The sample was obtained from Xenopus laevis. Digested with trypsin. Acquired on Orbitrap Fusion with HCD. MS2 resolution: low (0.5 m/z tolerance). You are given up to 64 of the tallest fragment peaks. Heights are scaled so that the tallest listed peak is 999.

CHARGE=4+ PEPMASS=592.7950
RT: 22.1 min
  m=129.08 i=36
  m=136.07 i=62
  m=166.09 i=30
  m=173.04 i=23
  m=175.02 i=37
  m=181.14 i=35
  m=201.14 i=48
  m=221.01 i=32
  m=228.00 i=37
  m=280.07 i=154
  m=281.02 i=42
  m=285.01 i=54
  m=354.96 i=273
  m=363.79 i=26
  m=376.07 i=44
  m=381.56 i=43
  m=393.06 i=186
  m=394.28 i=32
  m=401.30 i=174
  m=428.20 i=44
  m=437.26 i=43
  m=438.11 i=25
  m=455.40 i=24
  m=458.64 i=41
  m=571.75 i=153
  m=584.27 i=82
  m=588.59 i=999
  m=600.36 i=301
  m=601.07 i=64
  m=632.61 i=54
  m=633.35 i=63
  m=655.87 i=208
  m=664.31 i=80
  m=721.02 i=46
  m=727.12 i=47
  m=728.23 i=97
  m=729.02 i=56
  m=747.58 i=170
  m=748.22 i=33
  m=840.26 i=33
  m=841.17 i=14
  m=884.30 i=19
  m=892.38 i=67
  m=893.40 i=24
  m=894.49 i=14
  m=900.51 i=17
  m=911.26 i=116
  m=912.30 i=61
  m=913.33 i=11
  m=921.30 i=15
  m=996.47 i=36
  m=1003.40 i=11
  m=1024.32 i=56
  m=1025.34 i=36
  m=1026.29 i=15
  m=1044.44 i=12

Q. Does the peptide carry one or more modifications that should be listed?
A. No, there is none to report.

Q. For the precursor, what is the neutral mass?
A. With 1.00728 as the proton mass, (m/z − 1.00728) × 4 = 2367.151 Da.

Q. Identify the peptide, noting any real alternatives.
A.
  QGGTEDRLAIQGPEDNTARPSR, near certain

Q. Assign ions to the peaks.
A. 175.02 y1+, 401.30 y7++, 571.75 y10++, 600.36 y11++, 664.31 y12++, 721.02 y13++, 911.26 b9-NH3+, 747.58 y21+++ or y14-H2O++, 588.59 p-H2O++++, 912.30 b9-NH3+ M+1

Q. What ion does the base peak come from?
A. The ion p-H2O++++ gives the peak at m/z 588.59; it corresponds to the whole peptide after loss of water.

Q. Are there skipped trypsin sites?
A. The number of missed sites is 1: after R7.

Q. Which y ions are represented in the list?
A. y1, y7, y10, y11, y12 and y13.

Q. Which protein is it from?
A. Myeloid leukemia factor 2 L homeolog isoform X1 (mlf2.L, A0A8J0T9B8), residues 218 to 239 (other genes whose proteins hold it: 1).